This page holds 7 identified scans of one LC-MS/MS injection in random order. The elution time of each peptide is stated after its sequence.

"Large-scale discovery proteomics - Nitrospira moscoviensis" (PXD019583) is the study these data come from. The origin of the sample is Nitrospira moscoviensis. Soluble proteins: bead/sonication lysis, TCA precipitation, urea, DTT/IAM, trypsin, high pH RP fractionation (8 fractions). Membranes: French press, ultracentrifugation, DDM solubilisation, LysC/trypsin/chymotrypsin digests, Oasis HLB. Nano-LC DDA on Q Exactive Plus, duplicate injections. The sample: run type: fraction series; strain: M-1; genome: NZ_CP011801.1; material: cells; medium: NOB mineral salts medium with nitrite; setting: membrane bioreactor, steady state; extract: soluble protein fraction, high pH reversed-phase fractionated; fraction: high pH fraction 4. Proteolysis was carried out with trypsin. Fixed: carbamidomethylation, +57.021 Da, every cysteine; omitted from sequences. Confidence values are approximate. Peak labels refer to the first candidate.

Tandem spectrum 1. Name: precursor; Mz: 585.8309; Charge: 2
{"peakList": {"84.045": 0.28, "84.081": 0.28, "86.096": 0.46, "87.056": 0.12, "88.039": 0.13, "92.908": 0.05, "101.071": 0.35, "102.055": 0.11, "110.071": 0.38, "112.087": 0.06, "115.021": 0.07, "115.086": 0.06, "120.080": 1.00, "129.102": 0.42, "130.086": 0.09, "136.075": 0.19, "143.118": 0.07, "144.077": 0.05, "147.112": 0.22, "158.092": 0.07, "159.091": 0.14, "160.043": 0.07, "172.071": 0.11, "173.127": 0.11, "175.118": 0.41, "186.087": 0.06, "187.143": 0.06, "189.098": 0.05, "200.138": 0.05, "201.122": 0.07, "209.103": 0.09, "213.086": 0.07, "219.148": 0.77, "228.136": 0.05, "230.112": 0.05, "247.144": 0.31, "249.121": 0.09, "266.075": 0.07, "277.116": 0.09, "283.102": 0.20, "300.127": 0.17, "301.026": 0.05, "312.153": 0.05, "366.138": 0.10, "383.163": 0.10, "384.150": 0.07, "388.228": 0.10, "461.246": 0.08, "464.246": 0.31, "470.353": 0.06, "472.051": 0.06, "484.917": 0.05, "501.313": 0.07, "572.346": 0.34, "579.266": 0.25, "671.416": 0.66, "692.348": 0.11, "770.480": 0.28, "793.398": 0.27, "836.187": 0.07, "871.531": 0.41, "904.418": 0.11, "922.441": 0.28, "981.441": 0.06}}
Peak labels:
* 175.118 = y1
* 388.228 = y3
* 501.313 = y4
* 572.346 = y5
* 671.416 = y6
* 770.480 = y7
* 871.531 = y8
* 172.071 = b2
* 300.127 = b3
* 158.092 = y1-NH3
* 283.102 = b3-NH3
* 383.163 = b4-H2O
* 384.150 = b4-NH3
* 87.056 = a1
* 144.077 = a2
* 84.045 = imm Q-NH3
* 86.096 = imm L/I
* 101.071 = imm Q
* 112.087 = imm R-NH3
Potential peptides:
1) NGQTVVALVNR (0.99)
Likely co-fragmented peptide: VFETLDTTSR (2+, m/z 584.79): b2 247.144, y4 464.246, y5 579.266, y7 793.398, y8 922.441
RT (min): 38.9

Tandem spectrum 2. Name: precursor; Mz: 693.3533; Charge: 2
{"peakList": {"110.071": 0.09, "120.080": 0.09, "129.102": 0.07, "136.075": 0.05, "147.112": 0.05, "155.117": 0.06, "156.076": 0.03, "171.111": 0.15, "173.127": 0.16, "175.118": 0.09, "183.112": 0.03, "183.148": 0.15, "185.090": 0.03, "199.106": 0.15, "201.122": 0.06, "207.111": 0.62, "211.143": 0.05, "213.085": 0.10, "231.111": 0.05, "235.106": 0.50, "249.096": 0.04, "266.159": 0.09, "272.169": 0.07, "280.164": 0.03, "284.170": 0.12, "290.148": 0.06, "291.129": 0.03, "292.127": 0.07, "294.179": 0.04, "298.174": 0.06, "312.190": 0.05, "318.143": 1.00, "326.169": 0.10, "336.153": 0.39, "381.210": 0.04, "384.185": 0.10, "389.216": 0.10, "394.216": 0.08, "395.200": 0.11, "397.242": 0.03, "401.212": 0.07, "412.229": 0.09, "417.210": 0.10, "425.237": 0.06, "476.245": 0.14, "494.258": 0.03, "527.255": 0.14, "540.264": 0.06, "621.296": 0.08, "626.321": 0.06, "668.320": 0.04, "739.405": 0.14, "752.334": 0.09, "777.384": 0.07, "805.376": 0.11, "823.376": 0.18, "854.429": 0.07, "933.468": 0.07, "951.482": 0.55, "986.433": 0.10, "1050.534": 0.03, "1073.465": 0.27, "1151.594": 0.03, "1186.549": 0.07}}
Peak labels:
* 147.112 = y1
* 284.170 = y2
* 412.229 = y3
* 527.255 = y4
* 626.321 = y5
* 739.405 = y6
* 854.429 = y7
* 951.482 = y8
* 476.245 = y8++
* 1151.594 = y10
* 235.106 = b2
* 336.153 = b3
* 129.102 = y1-H2O
* 266.159 = y2-H2O
* 394.216 = y3-H2O
* 395.200 = y3-NH3
* 933.468 = y8-H2O
* 318.143 = b3-H2O
* 417.210 = b4-H2O
* 207.111 = a2
* 173.127 = TV-CO internal
* 183.112 = TV-H2O internal
* 185.090 = PD-CO internal
* 201.122 = TV internal
* 213.085 = PD internal
* 280.164 = TVP-H2O internal
* 298.174 = TVP internal
* 326.169 = PDL internal
* 425.237 = VPDL internal
* 540.264 = PDLVD internal
* 668.320 = PDLVDQ internal
* 110.071 = imm H
* 120.080 = imm F
Potential peptides:
1) SFTVPDLVDQHK (0.99)
Likely co-fragmented peptide: TPISYAMGYPER (2+, m/z 692.83): y1 175.118, b2 199.106, b3 312.190, y3 401.212, y5 621.296, y6 752.334, y7 823.376, y8 986.433, y9 1073.465, y10 1186.549
RT (min): 55.8

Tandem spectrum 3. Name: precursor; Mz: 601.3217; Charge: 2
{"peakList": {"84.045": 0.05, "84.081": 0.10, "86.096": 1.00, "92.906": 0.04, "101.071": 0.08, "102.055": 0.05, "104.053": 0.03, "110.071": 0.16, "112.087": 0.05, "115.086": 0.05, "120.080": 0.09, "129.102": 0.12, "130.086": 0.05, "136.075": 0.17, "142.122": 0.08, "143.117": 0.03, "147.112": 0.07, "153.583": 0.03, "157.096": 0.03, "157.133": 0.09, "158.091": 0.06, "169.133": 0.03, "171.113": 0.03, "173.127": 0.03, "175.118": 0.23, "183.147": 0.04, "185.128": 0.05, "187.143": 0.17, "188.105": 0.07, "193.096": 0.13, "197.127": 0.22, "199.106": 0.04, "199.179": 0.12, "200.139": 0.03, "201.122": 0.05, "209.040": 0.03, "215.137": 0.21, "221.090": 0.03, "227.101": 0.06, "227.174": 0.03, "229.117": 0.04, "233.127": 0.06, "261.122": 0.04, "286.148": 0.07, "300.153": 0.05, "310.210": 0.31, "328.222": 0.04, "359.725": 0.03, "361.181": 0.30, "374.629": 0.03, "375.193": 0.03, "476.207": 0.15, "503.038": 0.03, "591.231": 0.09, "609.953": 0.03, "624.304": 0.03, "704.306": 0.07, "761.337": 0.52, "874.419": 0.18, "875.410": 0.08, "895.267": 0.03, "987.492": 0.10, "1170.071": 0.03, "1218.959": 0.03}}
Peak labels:
* 175.118 = y1
* 361.181 = y3
* 476.207 = y4
* 591.231 = y5
* 761.337 = y7
* 874.419 = y8
* 987.492 = y9
* 215.137 = b2
* 328.222 = b3
* 158.091 = y1-NH3
* 286.148 = y2-H2O
* 197.127 = b2-H2O
* 310.210 = b3-H2O
* 187.143 = a2
* 143.117 = LG-CO internal
* 171.113 = LG internal
* 199.179 = LL-CO internal
* 201.122 = ID-CO internal
* 227.174 = LL internal
* 229.117 = ID internal
* 84.045 = imm E-H2O
* 86.096 = imm L/I
* 102.055 = imm E
* 112.087 = imm R-NH3
Potential peptides:
1) LTLLGIDDGER (0.99)
RT (min): 65.0

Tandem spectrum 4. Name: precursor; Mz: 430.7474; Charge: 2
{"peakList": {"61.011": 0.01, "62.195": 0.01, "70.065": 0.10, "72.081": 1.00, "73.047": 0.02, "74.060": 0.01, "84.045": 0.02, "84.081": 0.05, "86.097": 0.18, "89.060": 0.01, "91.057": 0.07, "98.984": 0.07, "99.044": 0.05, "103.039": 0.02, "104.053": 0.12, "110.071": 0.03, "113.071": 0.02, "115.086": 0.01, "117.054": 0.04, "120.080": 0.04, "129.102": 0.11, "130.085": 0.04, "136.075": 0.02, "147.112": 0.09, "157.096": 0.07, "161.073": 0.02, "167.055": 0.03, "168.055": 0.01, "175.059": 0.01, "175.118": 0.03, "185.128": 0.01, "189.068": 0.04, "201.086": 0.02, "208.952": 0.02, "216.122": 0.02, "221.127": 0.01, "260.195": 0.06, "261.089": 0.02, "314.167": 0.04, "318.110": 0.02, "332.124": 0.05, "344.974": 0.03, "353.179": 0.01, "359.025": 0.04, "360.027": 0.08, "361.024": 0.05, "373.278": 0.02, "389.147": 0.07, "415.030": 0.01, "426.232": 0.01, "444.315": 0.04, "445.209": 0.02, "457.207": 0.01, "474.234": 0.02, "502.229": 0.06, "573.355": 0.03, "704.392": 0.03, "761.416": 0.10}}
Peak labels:
* 147.112 = y1
* 260.195 = y2
* 373.278 = y3
* 444.315 = y4
* 573.355 = y5
* 704.392 = y6
* 761.416 = y7
* 157.096 = b2
* 130.085 = y1-NH3
* 129.102 = a2
* 161.073 = GM-CO internal
* 185.128 = AL internal
* 189.068 = GM internal
* 201.086 = EA internal
* 261.089 = ME internal
* 314.167 = EAL internal
* 318.110 = GME internal
* 332.124 = MEA internal
* 389.147 = GMEA internal
* 445.209 = MEAL internal
* 72.081 = imm V
* 84.045 = imm E-H2O
* 84.081 = imm K-NH3
* 86.097 = imm L/I
* 104.053 = imm M
Potential peptides:
1) VGMEALIK (0.99)
RT (min): 44.5

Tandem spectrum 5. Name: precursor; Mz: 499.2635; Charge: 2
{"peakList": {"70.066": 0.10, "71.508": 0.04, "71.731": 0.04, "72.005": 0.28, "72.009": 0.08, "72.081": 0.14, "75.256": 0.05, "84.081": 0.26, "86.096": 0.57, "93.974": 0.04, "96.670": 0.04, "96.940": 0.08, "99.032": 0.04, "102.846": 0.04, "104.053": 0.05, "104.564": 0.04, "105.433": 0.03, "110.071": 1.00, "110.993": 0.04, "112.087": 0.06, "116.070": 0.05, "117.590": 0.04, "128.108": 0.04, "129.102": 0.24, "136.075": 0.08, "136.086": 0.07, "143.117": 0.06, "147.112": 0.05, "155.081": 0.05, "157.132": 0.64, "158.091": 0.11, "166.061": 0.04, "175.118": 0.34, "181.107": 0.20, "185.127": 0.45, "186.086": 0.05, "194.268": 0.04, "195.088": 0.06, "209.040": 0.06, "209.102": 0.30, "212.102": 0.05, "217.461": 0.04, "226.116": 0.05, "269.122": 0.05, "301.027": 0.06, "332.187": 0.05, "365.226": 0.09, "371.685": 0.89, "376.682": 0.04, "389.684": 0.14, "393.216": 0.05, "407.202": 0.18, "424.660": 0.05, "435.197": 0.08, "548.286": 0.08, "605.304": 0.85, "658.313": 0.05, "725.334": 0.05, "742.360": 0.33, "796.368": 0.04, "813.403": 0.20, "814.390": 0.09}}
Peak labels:
* 175.118 = y1
* 435.197 = y3
* 548.286 = y4
* 605.304 = y5
* 742.360 = y6
* 371.685 = y6++
* 813.403 = y7
* 407.202 = y7++
* 185.127 = b2
* 393.216 = b4
* 158.091 = y1-NH3
* 725.334 = y6-NH3
* 796.368 = y7-NH3
* 157.132 = a2
* 365.226 = a4
* 181.107 = AH-CO internal
* 195.088 = HG internal
* 209.102 = AH internal
* 86.096 = imm L/I
* 104.053 = imm M
* 110.071 = imm H
* 112.087 = imm R-NH3
Potential peptides:
1) ALAHGLMER (0.99)
RT (min): 22.1

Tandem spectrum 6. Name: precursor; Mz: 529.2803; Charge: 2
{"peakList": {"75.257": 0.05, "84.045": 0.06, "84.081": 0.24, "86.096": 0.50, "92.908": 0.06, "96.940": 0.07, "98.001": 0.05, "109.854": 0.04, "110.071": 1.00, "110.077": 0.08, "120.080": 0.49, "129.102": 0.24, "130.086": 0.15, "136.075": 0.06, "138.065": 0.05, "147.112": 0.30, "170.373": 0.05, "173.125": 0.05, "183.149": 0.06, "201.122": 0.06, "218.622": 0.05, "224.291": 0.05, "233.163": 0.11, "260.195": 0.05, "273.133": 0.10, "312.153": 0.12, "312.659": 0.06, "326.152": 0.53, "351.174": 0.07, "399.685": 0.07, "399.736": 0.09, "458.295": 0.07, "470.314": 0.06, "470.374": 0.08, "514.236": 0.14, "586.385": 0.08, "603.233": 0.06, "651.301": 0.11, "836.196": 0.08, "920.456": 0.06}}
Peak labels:
* 147.112 = y1
* 260.195 = y2
* 514.236 = b4
* 651.301 = b5
* 326.152 = b5++
* 399.685 = b6++
* 129.102 = y1-H2O
* 130.086 = y1-NH3
* 273.133 = a2
* 351.174 = NVH internal
* 84.081 = imm K-NH3
* 86.096 = imm L/I
* 110.071 = imm H
* 120.080 = imm F
* 136.075 = imm Y
Potential peptides:
1) HYNVHFIK (0.95)
RT (min): 25.6

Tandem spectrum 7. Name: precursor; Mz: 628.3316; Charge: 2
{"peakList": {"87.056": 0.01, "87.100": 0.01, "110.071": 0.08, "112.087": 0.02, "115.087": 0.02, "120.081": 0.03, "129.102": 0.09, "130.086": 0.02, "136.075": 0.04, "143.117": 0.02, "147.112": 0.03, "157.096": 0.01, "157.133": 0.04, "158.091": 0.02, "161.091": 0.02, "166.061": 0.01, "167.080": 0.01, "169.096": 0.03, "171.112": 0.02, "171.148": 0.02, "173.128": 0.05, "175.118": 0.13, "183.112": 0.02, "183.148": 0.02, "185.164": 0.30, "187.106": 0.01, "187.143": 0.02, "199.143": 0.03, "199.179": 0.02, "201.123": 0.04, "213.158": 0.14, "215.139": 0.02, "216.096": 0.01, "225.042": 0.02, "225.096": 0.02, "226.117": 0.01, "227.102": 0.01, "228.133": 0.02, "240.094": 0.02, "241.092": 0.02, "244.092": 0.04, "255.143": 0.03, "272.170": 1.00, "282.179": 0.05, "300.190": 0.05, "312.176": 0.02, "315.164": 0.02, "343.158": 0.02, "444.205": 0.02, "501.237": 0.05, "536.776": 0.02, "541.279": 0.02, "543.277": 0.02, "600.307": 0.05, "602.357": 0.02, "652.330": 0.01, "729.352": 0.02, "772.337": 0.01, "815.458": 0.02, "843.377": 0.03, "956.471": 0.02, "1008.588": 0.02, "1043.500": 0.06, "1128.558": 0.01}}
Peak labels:
* 175.118 = y1
* 272.170 = y2
* 501.237 = y5
* 600.307 = y6
* 729.352 = y7
* 956.471 = y9
* 1043.500 = y10
* 213.158 = b2
* 300.190 = b3
* 158.091 = y1-NH3
* 255.143 = y2-NH3
* 282.179 = b3-H2O
* 185.164 = a2
* 129.102 = VG-CO internal
* 157.096 = VG internal
* 169.096 = VS-H2O internal
* 173.128 = SL-CO internal
* 183.112 = SL-H2O internal
* 187.106 = VS internal
* 201.123 = SL internal
* 216.096 = NE-CO internal
* 228.133 = LN internal
* 244.092 = NE internal
* 315.164 = SLN internal
* 343.158 = NEV internal
* 444.205 = SLNE internal
* 87.056 = imm N
* 112.087 = imm R-NH3
Potential peptides:
1) LVSLNEVGGDPR (0.99)
RT (min): 45.3